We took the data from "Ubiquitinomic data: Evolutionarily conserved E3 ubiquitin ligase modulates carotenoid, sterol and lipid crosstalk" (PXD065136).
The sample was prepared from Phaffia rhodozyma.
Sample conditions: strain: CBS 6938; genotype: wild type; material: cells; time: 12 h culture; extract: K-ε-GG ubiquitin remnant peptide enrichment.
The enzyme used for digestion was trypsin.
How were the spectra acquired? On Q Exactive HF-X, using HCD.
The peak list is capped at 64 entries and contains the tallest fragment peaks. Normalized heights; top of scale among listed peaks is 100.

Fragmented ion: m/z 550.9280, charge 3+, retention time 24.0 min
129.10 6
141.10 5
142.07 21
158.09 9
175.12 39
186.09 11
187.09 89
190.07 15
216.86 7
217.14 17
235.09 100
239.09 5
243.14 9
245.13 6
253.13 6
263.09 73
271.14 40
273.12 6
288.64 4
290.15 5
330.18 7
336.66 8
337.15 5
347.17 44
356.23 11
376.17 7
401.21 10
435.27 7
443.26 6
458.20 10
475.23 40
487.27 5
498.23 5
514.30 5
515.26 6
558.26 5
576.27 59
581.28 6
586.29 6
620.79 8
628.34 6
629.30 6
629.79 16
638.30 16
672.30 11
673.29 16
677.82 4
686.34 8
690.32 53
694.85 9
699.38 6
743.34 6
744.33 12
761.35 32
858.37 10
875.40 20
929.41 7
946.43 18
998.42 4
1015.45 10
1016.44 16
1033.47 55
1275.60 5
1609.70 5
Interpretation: MMIK[GG]SANANTQGDR (99%)
Calculated mass: 1649.7614 Da; Share of listed intensity explained: 76%; Backbone bonds with an ion: 12 of 13; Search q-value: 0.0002; From protein: SNARE protein Syntaxin 1 and related proteins (A0A0F7SM34); Protein positions: 112-125; Precursor neutral mass: 1649.762 Da
What each peak is: 158.09 = y1-NH3; 175.12 = y1; 186.09 = AN internal; 217.14 = MI-CO internal; 235.09 = a2; 245.13 = MI internal; 263.09 = b2; 273.12 = y2-NH3; 288.64 = y5^2+; 290.15 = y2; 330.18 = K[GG]S internal; 336.66 = y6-H2O^2+; 337.15 = y6-NH3^2+; 347.17 = y3; 356.23 = IK[GG] internal; 376.17 = b3; 401.21 = K[GG]SA internal; 443.26 = IK[GG]S internal; 458.20 = y4-NH3; 475.23 = y4; 487.27 = MIK[GG] internal; 514.30 = IK[GG]SA internal; 515.26 = K[GG]SAN internal; 558.26 = y5-H2O; 576.27 = y5; 629.30 = y11-H2O^2+; 629.79 = y11-NH3^2+; 638.30 = y11^2+; 672.30 = y6-H2O; 673.29 = y6-NH3; 686.34 = y12-NH3^2+; 690.32 = y6; 694.85 = y12^2+; 743.34 = y7-H2O; 744.33 = y7-NH3; 761.35 = y7; 858.37 = y8-NH3; 875.40 = y8; 929.41 = y9-NH3; 946.43 = y9; 1015.45 = y10-H2O; 1016.44 = y10-NH3; 1033.47 = y10; 1275.60 = y11